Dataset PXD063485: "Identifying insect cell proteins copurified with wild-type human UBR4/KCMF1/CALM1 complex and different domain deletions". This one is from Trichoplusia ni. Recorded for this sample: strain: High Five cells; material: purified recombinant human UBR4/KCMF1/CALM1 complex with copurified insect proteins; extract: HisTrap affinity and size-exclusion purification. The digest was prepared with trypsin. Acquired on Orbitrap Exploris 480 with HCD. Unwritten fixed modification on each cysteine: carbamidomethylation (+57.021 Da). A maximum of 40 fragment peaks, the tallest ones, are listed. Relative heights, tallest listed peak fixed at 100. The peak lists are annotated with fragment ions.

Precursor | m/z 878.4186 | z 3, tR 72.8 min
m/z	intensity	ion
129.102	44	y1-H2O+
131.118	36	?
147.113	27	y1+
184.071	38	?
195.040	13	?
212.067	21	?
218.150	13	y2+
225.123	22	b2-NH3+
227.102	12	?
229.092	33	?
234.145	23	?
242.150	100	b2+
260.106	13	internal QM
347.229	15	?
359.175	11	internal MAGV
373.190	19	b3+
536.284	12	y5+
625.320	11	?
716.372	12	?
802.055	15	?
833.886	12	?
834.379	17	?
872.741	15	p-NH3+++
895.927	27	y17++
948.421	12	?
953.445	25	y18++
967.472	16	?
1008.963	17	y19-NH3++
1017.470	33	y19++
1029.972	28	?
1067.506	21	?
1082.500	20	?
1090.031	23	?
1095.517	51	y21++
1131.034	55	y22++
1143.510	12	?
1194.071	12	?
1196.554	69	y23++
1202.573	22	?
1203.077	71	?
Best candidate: LQMAGVQDCYTSARGSTGTLGNFAK (90%)
Modifications: only the fixed ones
Calculated monoisotopic mass: 2632.2374 Da
Error: -1.3 ppm
Cleavages seen: 9 of 24
Source protein: Small ribosomal subunit protein uS5 (LOC113507345, A0A7E5WYR8)
Taxon: Trichoplusia ni
Neutral mass: 2632.234 Da
Order taken from the database: L1-Q2, G5-V6, C9-L20, G21-F23